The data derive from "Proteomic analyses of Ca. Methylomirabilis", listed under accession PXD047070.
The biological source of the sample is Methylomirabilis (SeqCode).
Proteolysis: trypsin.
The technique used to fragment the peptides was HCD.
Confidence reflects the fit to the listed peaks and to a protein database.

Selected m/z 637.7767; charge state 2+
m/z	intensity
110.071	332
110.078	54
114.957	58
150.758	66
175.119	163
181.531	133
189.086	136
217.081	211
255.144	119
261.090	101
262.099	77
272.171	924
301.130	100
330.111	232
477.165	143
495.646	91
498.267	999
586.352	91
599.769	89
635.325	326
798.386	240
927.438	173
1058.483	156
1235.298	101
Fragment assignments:
110.071: imm. H
175.119: y1
189.086: a2
217.081: b2
255.144: y2-NH3
261.090: internal-ME
272.171: y2
301.130: internal-YH
330.111: b3-H2O
477.165: b4
498.267: y4
635.325: y5
798.386: y6
927.438: y7
Leading candidate: DTMEYHPEPR [firm]
Modified residues: none
Error: -0.7 ppm
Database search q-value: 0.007
Measured neutral mass: 1273.539 Da